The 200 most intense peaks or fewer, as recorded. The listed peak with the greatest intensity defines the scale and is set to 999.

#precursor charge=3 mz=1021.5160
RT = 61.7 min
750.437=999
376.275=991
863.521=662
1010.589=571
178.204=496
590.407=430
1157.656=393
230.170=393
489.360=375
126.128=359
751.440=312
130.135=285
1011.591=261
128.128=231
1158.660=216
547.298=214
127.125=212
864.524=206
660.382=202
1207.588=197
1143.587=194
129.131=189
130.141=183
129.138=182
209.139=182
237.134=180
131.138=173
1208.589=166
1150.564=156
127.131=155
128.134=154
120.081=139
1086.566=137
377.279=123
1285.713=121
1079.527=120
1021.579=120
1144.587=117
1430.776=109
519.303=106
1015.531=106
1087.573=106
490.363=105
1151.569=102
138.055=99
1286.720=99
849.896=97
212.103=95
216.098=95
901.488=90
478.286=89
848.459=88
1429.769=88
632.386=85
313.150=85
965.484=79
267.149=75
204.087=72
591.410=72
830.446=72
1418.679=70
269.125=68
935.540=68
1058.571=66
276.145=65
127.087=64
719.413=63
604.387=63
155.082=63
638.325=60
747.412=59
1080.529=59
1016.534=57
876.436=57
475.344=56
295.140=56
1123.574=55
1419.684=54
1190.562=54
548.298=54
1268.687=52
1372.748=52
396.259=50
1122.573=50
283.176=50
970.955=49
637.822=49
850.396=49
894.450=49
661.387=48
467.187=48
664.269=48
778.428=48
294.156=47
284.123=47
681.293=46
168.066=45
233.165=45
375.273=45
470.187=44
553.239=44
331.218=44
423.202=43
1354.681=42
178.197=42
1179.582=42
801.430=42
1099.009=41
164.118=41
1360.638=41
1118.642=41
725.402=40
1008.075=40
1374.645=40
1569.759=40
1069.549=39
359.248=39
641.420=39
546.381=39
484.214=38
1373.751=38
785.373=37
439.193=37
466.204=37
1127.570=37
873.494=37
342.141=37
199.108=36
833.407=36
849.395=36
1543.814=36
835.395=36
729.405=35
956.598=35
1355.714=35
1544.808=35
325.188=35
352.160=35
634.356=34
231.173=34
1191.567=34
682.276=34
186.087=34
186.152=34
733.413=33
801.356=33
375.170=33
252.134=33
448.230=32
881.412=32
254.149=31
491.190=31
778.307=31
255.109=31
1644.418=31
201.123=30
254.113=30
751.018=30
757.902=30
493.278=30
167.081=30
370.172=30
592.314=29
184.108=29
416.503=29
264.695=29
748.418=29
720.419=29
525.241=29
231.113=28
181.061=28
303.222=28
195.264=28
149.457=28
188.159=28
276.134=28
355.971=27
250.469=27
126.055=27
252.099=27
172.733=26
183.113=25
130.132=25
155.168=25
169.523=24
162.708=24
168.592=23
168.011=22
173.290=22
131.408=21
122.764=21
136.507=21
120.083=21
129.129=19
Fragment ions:
y4 750.437
y1 376.275
y5 863.521
y6 1010.589
y3 590.407
y7 1157.656
whole tag 230.170
y2 489.360
tag reporter 126.128
y4 isotope 751.440
tag reporter 130.135
y6 isotope 1011.591
tag reporter 128.128
y7 isotope 1158.660
b6 547.298
tag reporter 127.125
y5 isotope 864.524
b7 660.382
b13 1207.588
b13-CH4SO 1143.587
tag reporter 129.131
tag reporter 130.141
tag reporter 129.138
a2 209.139
b2 237.134
tag reporter 131.138
b13 isotope 1208.589
b12 1150.564
tag reporter 127.131
tag reporter 128.134
Imm-F 120.081
b12-CH4SO 1086.566
y1 isotope 377.279
y8 1285.713
b11 1079.527
b13-CH4SO isotope 1144.587
y10 isotope 1430.776
a6 519.303
b11-CH4SO 1015.531
b12-CH4SO isotope 1087.573
y2 isotope 490.363
b12 isotope 1151.569
y8 isotope 1286.720
int PN 212.103
int NT 216.098
b10-CH4SO 901.488
y10 1429.769
a7 632.386
int PNT 313.150
b10 965.484
y3 isotope 591.410
b9-CH4SO 830.446
b15 1418.679
int GPN 269.125
b3-H2O 276.145
int GP-CO 127.087
int GP 155.082
b8 747.412
b11 isotope 1080.529
b11-CH4SO isotope 1016.534
b9-H2O 876.436
int PNT-H2O 295.140
a12 isotope 1123.574
b15 isotope 1419.684
b13-NH3 1190.562
b6 isotope 548.298
y8-NH3 1268.687
y9 1372.748
a12 1122.573
b9 894.450
b7 isotope 661.387
b3 294.156
int QFF 423.202
b15-CH4SO 1354.681
y1-NH3 359.248
int PNTNG 484.214
y9 isotope 1373.751
y11 1543.814
b8-H2O 729.405
y9-NH3 1355.714
y11 isotope 1544.808
y8-H2O^2+ 634.356
whole tag isotope 231.173
b13-NH3 isotope 1191.567
int AN 186.087
y4-NH3 733.413
int IC(cam)T 375.170
b5 448.230
int VGP 254.149
int LS 201.123
int GPNT 370.172
int PN-CO 184.108
b8 isotope 748.418
int QF 276.134
int LS-H2O 183.113
tag reporter 130.132
tag reporter 129.129
Top candidate: HVGPGVLSM(ox)ANAGPNTNGSQFFIC(cam)TIK(tmt)
Certainty: confident, 99%
Other candidates: n/a
Elemental formula: C131[13C]4H213N36[15N]O40S2 | Share of listed intensity explained: 76% | Bonds covered: 23 of 26 | Organism: Mus musculus | Stretches of unproven order: H1-V2, P4-G5, P14-N15

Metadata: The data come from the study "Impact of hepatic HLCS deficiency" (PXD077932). The sample was obtained from Mus musculus. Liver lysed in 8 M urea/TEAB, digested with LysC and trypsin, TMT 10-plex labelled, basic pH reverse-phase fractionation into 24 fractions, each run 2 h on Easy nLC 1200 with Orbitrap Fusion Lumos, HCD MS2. Experimental condition: run type: fraction series; material: liver; genotype: Hlcs floxed; time: 24 h fasted; tmt mix: eGFP-injected control and iCre-injected Hlcs liver knockout; fraction: 7. The protease here was trypsin. For these measurements the instrument was Orbitrap Fusion Lumos and fragmentation was done by HCD.